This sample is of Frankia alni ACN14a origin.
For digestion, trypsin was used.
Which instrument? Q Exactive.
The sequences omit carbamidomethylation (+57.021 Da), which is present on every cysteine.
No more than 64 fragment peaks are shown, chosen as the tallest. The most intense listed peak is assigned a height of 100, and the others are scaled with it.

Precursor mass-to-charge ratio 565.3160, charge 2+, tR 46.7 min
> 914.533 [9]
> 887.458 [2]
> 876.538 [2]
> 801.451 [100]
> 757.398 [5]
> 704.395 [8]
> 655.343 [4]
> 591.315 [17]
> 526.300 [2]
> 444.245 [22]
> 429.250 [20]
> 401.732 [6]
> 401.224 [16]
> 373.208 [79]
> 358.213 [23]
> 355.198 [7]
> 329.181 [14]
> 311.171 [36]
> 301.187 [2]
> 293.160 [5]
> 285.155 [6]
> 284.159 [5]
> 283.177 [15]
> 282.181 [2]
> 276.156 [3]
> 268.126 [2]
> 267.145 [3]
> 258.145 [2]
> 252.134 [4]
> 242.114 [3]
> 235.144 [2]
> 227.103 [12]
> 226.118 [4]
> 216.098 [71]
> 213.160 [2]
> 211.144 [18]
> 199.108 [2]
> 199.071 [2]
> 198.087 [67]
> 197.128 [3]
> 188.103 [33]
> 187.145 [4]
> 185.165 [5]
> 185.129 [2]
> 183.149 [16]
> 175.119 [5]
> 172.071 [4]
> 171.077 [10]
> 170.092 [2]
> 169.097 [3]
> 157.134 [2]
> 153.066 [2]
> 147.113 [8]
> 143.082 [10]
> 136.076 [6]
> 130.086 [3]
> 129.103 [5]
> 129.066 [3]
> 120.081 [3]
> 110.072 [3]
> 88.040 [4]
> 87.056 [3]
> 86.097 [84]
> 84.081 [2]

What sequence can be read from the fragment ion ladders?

The uncharged mass of the precursor at m/z 565.3160 (2+) is 1128.617 Da.

y ions, from the C-terminus, starting at water plus a proton (19.018):
y1 147.113: +128.095 = K
y2 276.156: +129.043 = E
y3 373.208: +97.052 = P
y4 444.245: +71.037 = A
y5 591.315: +147.070 = F
y6 704.395: +113.080 = L/I
y7 801.451: +97.056 = P
y8 914.533: +113.082 = L/I
Mass difference, last y ion to MH+: 215.09 = maybe N + T, or Q + S; order not shown

From the N-terminus, the b series, with one proton (1.007) as its origin:
b2 216.098: +215.091 = maybe N + T, or Q + S; order not shown
b3 329.181: +113.083 = L/I

The steps fix (215.091 Da)LPLFAPEK, where a mass stands for residues that they leave open. Leu and Ile weigh the same, so both are written L.

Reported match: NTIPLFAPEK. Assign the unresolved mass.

215.091 Da is NT, whose residues add up to 215.091.
Whole peptide: calculated 1128.618 Da, measured 1128.617.

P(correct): 0.99
Peak labels: 84.08 is K-NH3 immonium; 86.10 is L/I immonium; 87.06 is a1; 120.08 is F immonium; 129.10 is y1-H2O; 130.09 is y1-NH3; 147.11 is y1; 169.10 is int(AP); 183.15 is int(IP-CO); 188.10 is a2; 198.09 is b2-H2O; 199.07 is b2-NH3; 199.11 is int(PE-CO); 211.14 is int(IP); 216.10 is b2; 227.10 is int(PE); 258.15 is y2-H2O; 276.16 is y2; 301.19 is a3; 311.17 is b3-H2O; 329.18 is b3; 355.20 is y3-H2O; 358.21 is int(PLF); 373.21 is y3; 429.25 is int(PLFA); 444.25 is y4; 526.30 is int(PLFAP); 591.32 is y5; 655.34 is int(PLFAPE); 704.40 is y6; 801.45 is y7; 914.53 is y8